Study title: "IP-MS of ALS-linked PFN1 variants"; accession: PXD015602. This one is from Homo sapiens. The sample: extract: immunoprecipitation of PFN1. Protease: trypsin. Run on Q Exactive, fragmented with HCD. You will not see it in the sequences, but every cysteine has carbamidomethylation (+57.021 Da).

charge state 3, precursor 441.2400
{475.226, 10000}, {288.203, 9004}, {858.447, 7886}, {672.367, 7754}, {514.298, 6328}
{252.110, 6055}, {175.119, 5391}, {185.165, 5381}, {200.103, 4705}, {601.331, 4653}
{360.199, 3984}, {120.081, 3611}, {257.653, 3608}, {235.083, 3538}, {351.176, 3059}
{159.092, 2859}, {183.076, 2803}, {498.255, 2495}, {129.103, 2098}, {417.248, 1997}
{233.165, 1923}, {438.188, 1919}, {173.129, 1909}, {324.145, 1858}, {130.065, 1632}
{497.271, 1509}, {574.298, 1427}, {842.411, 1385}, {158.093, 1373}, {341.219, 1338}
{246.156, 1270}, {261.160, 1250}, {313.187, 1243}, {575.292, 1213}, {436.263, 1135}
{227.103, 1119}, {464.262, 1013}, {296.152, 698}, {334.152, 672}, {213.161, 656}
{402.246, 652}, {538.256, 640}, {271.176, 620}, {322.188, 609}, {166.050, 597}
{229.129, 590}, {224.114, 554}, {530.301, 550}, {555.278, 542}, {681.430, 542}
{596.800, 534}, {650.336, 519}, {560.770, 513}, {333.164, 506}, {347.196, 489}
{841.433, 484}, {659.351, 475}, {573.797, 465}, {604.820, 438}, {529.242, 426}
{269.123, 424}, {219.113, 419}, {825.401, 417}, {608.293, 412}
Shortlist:
#1 IVNHWASPELR | very high
Modified residues: none; Chemical formula: C60H92N18O16; Theoretical neutral mass: 1320.6939 Da; Share of listed intensity explained: 59%; Backbone bonds with an ion: 9 of 10; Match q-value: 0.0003; Source protein: Protein transport protein Sec16A (SEC16A, O15027); Location: 308-318; Organism: Homo sapiens; Order not shown by the fragments: I1-V2
Annotated peaks: [(158.093, "y1-NH3"), (159.092, "W immonium"), (175.119, "y1"), (185.165, "a2"), (213.161, "b2"), (224.114, "int. NH-CO"), (227.103, "int. PE"), (252.110, "int. NH"), (257.653, "y4(2+)"), (271.176, "y2-NH3"), (288.203, "y2"), (296.152, "int. HW-CO"), (324.145, "int. HW"), (351.176, "int. VNH"), (417.248, "y3"), (438.188, "int. NHW"), (464.262, "b4"), (497.271, "y4-NH3"), (498.255, "y8(2+)"), (514.298, "y4"), (555.278, "y9(2+)"), (574.298, "b10(2+)"), (601.331, "y5"), (650.336, "b5"), (672.367, "y6"), (858.447, "y7")]